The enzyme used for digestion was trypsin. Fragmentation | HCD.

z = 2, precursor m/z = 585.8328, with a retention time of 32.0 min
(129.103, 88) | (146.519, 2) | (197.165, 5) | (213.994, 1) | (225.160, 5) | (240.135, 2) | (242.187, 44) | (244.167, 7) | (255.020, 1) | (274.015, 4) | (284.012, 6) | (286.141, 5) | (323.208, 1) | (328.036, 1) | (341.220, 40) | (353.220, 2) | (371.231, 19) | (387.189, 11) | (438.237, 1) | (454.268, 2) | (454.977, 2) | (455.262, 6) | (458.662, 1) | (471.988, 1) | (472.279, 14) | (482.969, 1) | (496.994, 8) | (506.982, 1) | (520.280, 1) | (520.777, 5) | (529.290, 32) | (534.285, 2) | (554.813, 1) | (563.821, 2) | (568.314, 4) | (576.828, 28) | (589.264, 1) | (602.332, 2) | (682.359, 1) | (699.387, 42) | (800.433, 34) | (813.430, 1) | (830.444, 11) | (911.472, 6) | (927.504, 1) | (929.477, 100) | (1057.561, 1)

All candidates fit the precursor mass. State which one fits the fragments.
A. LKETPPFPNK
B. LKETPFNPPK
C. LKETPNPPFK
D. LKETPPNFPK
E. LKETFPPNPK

It is B, LKETPFNPPK. b and y ions that find a matching peak: 9 for A, 13 for B, 9 for C, 11 for D and 11 for E.

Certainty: confident
Ions assigned:
y1-H2O	129.103
b2-NH3	225.160
b2	242.187
y2	244.167
y3-H2O	323.208
y3	341.220
b3-H2O	353.220
b3	371.231
y4-NH3	438.237
b4-H2O	454.268
y4	455.262
b4	472.279
y9-H2O^2	520.280
y9-NH3^2	520.777
y9^2	529.290
p-H2O^2	576.828
y5	602.332
y6-NH3	682.359
y6	699.387
y7	800.433
b7	830.444
y8-H2O	911.472
b8	927.504
y8	929.477